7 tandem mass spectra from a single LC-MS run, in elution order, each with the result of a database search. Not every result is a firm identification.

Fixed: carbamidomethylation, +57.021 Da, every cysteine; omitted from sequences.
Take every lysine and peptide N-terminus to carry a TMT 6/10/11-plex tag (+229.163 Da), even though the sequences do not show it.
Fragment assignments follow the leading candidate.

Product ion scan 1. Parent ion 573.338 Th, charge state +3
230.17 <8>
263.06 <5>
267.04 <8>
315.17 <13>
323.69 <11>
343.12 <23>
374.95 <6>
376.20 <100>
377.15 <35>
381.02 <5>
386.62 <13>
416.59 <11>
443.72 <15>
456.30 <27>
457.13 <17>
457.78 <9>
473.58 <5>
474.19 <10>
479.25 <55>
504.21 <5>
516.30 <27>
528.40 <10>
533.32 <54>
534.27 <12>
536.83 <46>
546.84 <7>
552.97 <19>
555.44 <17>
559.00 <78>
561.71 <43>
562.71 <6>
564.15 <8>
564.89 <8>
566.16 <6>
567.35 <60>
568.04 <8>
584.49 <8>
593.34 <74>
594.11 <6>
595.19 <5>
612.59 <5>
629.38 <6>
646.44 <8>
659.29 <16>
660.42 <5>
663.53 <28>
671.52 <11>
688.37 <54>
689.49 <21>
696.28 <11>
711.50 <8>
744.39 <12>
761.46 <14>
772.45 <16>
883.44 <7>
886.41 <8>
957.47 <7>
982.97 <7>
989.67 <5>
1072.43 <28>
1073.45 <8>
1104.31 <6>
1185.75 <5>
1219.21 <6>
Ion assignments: 376.20 [y1 +K], 533.32 [y2 +R[Deamidated]], 267.04 [y2^2], 646.44 [y3 +L], 323.69 [y3^2], 761.46 [y4 +D], 416.59 [y5^2 +A], 473.58 [y6^2 +N], 671.52 [y10^2], 474.19 [b2 +FP], 659.29 [b4 +GQ], 772.45 [b5 +L], 386.62 [b5^2], 886.41 [b6 +N], 443.72 [b6^2], 957.47 [b7 +A], 479.25 [b7^2], 1072.43 [b8 +D], 536.83 [b8^2], 593.34 [b9^2 +L], 516.30 [y2-NH3], 629.38 [y3-NH3], 744.39 [y4-NH3], 456.30 [b2-H2O], 584.49 [b9-H2O^2], 567.35 [precursor-H2O^3], 534.27 [y2+i], 660.42 [b4+i], 1073.45 [b8+i]
Putative peptide: FPGQLNADLR[Deamidated]K
Confidence in the match: good
Bonds covered: 9 of 10

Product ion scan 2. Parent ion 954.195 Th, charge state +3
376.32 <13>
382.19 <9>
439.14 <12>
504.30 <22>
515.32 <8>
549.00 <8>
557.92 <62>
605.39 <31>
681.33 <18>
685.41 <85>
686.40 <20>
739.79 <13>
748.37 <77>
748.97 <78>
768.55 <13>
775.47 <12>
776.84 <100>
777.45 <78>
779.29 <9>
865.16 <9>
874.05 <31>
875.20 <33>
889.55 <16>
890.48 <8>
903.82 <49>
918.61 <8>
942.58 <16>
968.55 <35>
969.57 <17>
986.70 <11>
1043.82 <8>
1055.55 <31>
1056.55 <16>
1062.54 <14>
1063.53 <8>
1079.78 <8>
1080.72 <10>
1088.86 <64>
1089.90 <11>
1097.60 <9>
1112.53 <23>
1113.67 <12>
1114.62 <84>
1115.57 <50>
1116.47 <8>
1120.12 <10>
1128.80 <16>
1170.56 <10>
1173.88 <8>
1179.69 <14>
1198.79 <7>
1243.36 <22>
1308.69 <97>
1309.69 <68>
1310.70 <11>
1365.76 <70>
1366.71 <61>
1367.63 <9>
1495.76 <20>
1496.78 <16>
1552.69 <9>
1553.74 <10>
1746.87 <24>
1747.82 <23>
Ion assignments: 376.32 [y1 +K], 504.30 [y3 +GA], 605.39 [y4 +T], 775.47 [y6 +GL], 889.55 [y7 +N], 1114.62 [y10 +PGA], 557.92 [y10^2], 1495.76 [y14], 748.37 [y14^2], 1552.69 [y15 +G], 776.84 [y15^2], 875.20 [y17^2 +PV], 903.82 [y18^2 +G], 1088.86 [y22^2], 1173.88 [y24^2 +GL], 515.32 [b3 +GEV], 685.41 [b5 +GL], 968.55 [b8 +P[Oxidation]GL], 1055.55 [b9 +S], 1112.53 [b10 +G], 1308.69 [b12 +PV], 1365.76 [b13 +G], 1746.87 [b17], 874.05 [b17^2], 986.70 [b20^2 +PGA], 1043.82 [b21^2 +N], 1128.80 [b23^2 +GL], 1243.36 [b26^2 +TGA], 1097.60 [y10-NH3], 1079.78 [y22-H2O^2], 865.16 [b17-H2O^2], 1198.79 [b25-H2O^2], 686.40 [b5+i], 890.48 [y7+i], 969.57 [b8+i], 1056.55 [b9+i], 1113.67 [b10+i], 1115.57 [y10+i], 1309.69 [b12+i], 1366.71 [b13+i], 1496.78 [y14+i], 1553.74 [y15+i], 1747.82 [b17+i]
Putative peptide: GEVGLP[Oxidation]GLSGPVGPP[Oxidation]GNPGANGLTGAK
Confidence in the match: tentative
Not ruled out: GEVGLP[Oxidation]GLSGPVGP[Oxidation]PGNPGANGLTGAK (speculative)
Positional isomers that this scan does not fully resolve.

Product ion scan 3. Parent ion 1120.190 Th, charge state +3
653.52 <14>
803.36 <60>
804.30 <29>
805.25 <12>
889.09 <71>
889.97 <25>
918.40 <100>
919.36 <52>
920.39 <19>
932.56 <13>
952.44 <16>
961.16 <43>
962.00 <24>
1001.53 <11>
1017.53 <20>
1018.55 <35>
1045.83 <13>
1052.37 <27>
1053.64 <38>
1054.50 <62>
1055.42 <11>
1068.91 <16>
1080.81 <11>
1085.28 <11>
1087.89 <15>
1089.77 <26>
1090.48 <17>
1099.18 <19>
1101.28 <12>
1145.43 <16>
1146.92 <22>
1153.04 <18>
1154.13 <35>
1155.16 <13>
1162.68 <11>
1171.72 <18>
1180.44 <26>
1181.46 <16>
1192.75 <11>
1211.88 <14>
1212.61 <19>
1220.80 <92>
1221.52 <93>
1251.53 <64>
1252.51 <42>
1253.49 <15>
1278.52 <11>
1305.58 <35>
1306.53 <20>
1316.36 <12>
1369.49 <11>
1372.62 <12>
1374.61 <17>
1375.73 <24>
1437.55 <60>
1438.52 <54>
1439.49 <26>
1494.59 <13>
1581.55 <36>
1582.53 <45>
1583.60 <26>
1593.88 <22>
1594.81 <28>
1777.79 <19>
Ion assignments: 803.36 [y5], 918.40 [y6 +D], 1017.53 [y7 +V], 1305.58 [y9 +CQ], 653.52 [y9^2], 889.09 [y13^2], 932.56 [y14^2 +S], 961.16 [y15^2 +G], 1053.64 [y16^2 +W], 1089.77 [y17^2 +A], 1052.37 [b7], 1180.44 [b9 +GA], 1251.53 [b10 +A], 1437.55 [b11 +W], 1494.59 [b12 +G], 1581.55 [b13 +S], 1220.80 [b20^2], 1278.52 [b21^2 +D], 804.30 [y5+i], 919.36 [y6+i], 1181.46 [b9+i], 1252.51 [b10+i], 1306.53 [y9+i], 1438.52 [b11+i]
Putative peptide: SQCCSSLGAAWGSPCTLCQVDPICGK with an M+1 precursor
Confidence in the match: fair

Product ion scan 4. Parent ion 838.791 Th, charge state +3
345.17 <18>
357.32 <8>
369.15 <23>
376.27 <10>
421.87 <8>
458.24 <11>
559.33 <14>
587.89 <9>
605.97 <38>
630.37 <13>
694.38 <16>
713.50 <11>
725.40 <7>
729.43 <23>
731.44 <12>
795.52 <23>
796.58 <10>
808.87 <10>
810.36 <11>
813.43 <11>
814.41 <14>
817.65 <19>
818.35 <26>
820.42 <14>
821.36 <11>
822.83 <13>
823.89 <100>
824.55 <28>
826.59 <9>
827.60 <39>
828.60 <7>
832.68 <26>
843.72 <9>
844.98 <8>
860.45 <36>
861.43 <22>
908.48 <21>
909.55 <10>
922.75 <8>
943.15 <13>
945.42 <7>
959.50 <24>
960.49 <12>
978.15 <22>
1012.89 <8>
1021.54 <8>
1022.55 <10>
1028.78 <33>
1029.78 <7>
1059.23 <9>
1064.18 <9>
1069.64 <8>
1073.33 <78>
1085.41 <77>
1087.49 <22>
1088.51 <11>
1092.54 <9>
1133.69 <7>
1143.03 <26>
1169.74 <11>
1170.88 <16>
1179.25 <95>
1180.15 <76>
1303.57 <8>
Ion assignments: 369.15 [y3 +PPR], 605.97 [y10^2], 827.60 [y14^2], 978.15 [y17^2 +ATE], 1028.78 [y18^2 +T], 1085.41 [y19^2 +L], 345.17 [b1 +D], 458.24 [b2 +L], 559.33 [b3 +T], 630.37 [b4 +A], 731.44 [b5 +T], 860.45 [b6 +E], 959.50 [b7 +V], 1087.49 [b8 +Q], 1303.57 [b10 +SE], 1073.33 [b17^2], 908.48 [y7-NH3], 1021.54 [y8-NH3], 1069.64 [b8-H2O], 729.43 [b12-H2O^2], 1064.18 [b17-H2O^2], 832.68 [precursor-H2O^3], 861.43 [b6+i], 909.55 [y7-NH3+i], 960.49 [b7+i], 1088.51 [b8+i]
Putative peptide: DLTATEVQSETALLTWRPPR with an M+1 precursor
Confidence in the match: good
Bonds covered: 10 of 19
Protein: Tenascin (TNC, P24821)
Protein positions: 1892-1911

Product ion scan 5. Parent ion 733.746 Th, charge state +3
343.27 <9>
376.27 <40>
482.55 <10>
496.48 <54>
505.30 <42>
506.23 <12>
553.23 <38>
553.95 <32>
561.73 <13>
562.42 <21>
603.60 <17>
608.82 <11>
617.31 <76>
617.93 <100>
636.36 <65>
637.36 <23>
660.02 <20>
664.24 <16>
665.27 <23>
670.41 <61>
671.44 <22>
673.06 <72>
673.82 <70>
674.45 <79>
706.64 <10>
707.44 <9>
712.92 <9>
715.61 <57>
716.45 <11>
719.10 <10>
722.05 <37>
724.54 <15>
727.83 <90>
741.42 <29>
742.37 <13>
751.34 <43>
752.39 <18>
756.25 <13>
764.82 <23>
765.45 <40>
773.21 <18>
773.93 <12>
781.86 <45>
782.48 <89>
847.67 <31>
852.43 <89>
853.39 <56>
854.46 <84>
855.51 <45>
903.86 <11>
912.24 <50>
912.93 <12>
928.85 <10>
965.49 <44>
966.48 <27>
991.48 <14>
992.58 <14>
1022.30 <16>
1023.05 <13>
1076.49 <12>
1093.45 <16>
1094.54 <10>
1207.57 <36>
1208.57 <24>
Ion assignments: 376.27 [y1 +K], 505.30 [y2 +E], 636.36 [y3 +M], 751.34 [y4 +D], 852.43 [y5 +T], 965.49 [y6 +L], 1093.45 [y7 +Q], 1207.57 [y8 +N], 673.06 [y9^2 +H], 764.82 [y11^2 +AI], 928.85 [y14^2 +LVD], 343.27 [b1 +L], 670.41 [b4 +LVD], 741.42 [b5 +A], 854.46 [b6 +I], 991.48 [b7 +H], 496.48 [b7^2], 553.23 [b8^2 +N], 617.31 [b9^2 +Q], 724.54 [b11^2 +LT], 781.86 [b12^2 +D], 847.67 [b13^2 +M], 912.24 [b14^2 +E], 1076.49 [y7-NH3], 506.23 [y2+i], 637.36 [y3+i], 671.44 [b4+i], 742.37 [b5+i], 752.39 [y4+i], 853.39 [y5+i], 855.51 [b6+i], 966.48 [y6+i], 1094.54 [y7+i], 1208.57 [y8+i]
Putative peptide: LLVDAIHNQLTDMEK with an M+1 precursor
Confidence in the match: good
Bonds covered: 12 of 14
Protein: Ufm1-specific protease 2 (UFSP2, Q9NUQ7)
Protein positions: 168-182

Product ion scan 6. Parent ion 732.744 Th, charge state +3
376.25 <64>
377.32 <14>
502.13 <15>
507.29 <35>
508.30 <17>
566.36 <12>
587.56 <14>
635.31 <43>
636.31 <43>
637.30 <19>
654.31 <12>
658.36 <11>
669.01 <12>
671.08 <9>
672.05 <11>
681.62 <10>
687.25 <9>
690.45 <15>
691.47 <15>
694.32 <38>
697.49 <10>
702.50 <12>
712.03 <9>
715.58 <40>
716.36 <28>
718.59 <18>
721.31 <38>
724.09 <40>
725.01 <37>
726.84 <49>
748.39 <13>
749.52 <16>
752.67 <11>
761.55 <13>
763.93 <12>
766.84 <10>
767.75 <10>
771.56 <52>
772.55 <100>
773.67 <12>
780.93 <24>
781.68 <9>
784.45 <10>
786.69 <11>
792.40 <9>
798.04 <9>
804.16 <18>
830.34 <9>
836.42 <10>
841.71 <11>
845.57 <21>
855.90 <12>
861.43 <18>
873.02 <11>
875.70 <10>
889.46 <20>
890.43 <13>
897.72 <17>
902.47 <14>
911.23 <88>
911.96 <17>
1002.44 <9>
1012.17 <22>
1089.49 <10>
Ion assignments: 376.25 [y1 +K], 507.29 [y2 +M], 749.52 [y4 +IQ[Deamidated]], 836.42 [y5 +S], 654.31 [y9^2], 718.59 [y10^2 +Q], 690.45 [b4], 761.55 [b5 +A], 889.46 [b6 +Q], 1002.44 [b7 +L], 502.13 [b7^2], 566.36 [b8^2 +E], 780.93 [b12^2], 911.23 [b14^2 +Q[Deamidated]M], 715.58 [b11-H2O^2], 726.84 [precursor-H2O^3], 377.32 [y1+i], 890.43 [b6+i]
Putative peptide: IFTVAQLEDNSIQ[Deamidated]MK
Confidence in the match: fair
Not ruled out: IFTVAQLEDNSIQMK with an M+1 precursor (speculative); IFTVAQLEDN[Deamidated]SIQMK (speculative)
Protein: Solute carrier family 12 member 6 (SLC12A6, Q9UHW9)
Protein positions: 943-957

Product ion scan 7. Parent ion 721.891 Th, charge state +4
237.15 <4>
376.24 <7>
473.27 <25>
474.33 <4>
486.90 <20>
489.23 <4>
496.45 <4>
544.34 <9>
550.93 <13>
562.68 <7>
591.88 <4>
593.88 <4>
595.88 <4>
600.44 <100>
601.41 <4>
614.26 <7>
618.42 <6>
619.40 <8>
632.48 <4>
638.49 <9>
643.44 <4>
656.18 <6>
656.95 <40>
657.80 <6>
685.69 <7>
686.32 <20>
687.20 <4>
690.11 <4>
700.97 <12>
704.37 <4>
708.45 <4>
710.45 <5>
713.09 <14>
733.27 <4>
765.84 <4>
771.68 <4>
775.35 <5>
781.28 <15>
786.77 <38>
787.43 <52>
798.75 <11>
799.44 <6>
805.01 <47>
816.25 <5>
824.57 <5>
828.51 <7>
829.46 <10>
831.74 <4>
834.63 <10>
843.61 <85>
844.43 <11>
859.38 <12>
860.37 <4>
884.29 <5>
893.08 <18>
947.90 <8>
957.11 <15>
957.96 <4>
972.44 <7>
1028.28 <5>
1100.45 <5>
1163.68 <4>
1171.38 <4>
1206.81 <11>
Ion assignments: 376.24 [y1 +K], 473.27 [y2 +P], 237.15 [y2^2], 544.34 [y3 +A], 619.40 [y8^2], 700.97 [y9^2 +Y], 786.77 [y11^2 +N[Deamidated]G], 843.61 [y12^2 +L], 893.08 [y13^2 +V], 957.11 [y14^2 +Q], 638.49 [y14^3], 859.38 [b6], 972.44 [b7 +I], 1100.45 [b8 +Q], 550.93 [b8^2], 600.44 [b9^2 +V], 656.95 [b10^2 +L], 824.57 [b13^2 +N[Deamidated]GY], 1206.81 [b19^2], 486.90 [y10^3 or b7^2], 474.33 [y2+i], 860.37 [b6+i]
Putative peptide: EQSIGDIQVLN[Deamidated]GYFVHYFAPK
Confidence in the match: good
Bonds covered: 10 of 20
Protein: Inter-alpha-trypsin inhibitor heavy chain H5 (ITIH5, Q86UX2)
Protein positions: 267-287

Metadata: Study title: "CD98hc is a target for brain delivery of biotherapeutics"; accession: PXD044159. The sample under study is from Homo sapiens. The protease here was trypsin. Spectra from Orbitrap Fusion, fragmentation method CID. Expect fragment mass errors of up to 0.5 m/z.